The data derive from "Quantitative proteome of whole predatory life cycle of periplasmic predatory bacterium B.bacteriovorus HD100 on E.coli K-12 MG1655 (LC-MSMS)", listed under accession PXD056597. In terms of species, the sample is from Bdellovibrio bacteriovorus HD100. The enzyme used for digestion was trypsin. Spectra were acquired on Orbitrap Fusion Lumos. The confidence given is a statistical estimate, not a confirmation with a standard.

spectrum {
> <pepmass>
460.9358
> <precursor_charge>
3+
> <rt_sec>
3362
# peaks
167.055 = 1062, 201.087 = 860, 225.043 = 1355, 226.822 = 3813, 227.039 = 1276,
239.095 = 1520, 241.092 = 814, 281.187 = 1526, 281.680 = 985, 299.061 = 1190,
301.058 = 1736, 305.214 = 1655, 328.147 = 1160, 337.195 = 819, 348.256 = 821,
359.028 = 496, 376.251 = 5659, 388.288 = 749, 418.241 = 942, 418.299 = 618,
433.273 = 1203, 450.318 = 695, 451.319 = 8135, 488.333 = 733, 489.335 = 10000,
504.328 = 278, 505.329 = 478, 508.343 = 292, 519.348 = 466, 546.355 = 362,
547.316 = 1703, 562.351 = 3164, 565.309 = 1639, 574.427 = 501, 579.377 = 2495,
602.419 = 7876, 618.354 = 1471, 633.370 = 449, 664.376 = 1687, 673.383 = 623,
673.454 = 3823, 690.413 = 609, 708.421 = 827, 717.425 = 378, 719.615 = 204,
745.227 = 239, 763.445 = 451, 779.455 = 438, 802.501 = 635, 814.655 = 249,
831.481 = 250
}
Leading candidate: (+304.21)-QNAVVFGVSR, 0.90
PTMs: a TMTpro tag on the N-terminus
Chemical formula: C55[13C]7H102N16[15N]2O17
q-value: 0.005
Protein match: thioredoxin-dependent peroxiredoxin (bcp, Q6MM40)
Protein's organism: Bdellovibrio bacteriovorus
Precursor neutral mass: 1379.786 Da
Peak assignments: 547.316 -> b2, 664.376 -> y6, 305.214 -> tag ion, 565.309 -> y5, 618.354 -> b3, 433.273 -> b1, 418.241 -> y4, 763.445 -> y7, 717.425 -> b4